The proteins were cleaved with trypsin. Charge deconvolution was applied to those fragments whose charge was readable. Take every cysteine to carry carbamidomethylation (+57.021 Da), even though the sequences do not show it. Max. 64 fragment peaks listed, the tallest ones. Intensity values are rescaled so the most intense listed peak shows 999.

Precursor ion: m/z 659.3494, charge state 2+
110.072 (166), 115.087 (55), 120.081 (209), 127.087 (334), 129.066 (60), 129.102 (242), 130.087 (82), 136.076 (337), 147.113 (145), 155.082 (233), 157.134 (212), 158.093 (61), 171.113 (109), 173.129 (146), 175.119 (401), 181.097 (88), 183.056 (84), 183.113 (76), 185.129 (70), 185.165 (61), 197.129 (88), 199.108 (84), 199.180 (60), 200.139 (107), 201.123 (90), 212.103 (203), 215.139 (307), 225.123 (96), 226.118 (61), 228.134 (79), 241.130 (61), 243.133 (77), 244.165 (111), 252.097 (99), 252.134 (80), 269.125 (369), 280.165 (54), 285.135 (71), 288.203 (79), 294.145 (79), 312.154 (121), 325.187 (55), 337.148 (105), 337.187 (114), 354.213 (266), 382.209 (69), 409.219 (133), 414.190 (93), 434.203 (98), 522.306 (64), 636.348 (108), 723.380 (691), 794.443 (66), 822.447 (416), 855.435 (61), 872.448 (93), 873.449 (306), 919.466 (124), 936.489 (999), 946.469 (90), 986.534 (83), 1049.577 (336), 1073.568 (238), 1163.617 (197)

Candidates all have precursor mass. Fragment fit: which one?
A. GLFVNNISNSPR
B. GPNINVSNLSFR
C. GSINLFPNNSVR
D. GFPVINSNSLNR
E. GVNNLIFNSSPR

Candidate B, GPNINVSNLSFR. Compare the matched b and y ions: 3 for A, 12 for B, 1 for C, 1 for D and 2 for E.

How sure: 0.99
Fragment matches: 120.081 [immonium F], 127.087 [a2], 155.082 [b2], 158.093 [y1-17], 173.129 [int LS-28], 175.119 [y1], 183.113 [int LS-18], 200.139 [int NI-28], 201.123 [int LS], 212.103 [int PN], 228.134 [int NI], 241.130 [a3], 252.097 [b3-17], 269.125 [b3], 325.187 [int PNI], 354.213 [a4], 382.209 [b4], 409.219 [y3], 522.306 [y4], 636.348 [y5], 723.380 [y6], 822.447 [y7], 919.466 [y8-17], 936.489 [y8], 1049.577 [y9], 1163.617 [y10]